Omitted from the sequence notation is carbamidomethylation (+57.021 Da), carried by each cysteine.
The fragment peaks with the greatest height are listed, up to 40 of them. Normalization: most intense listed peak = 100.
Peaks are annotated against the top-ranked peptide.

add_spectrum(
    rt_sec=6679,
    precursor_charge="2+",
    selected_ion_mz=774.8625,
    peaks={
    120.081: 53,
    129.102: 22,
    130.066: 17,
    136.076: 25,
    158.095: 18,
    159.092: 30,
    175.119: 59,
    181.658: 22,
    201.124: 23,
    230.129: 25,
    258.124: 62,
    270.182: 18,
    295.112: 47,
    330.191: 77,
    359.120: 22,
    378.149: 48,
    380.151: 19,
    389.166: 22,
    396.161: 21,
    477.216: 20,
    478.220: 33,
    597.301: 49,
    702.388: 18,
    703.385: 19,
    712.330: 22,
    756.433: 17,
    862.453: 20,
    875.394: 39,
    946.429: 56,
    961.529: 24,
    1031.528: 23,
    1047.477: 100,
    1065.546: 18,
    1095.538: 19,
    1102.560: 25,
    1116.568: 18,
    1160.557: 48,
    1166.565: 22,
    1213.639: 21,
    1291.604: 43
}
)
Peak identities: 175.119 y1, 597.301 y5, 712.330 y6, 875.394 y7, 946.429 y8, 1047.477 y9, 1160.557 y10, 1291.604 y11, 258.124 b2, 389.166 b3, 158.095 y1-17, 230.129 a2, 136.076 Imm-Y, 159.092 Imm-W
Likeliest peptide: WAMLTAYDYSTAR
Conf.: 0.99
Modified residues: none | Formula: C70H101N17O21S | Precursor error: +1.7 ppm | Organism: Mycobacterium tuberculosis | Neutral mass: 1547.710 Da

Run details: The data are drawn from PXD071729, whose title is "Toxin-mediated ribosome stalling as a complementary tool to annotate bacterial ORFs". The sample comes from Mycobacterium tuberculosis H37Rv. The digestion used trypsin. Instrument of acquisition: Orbitrap Eclipse.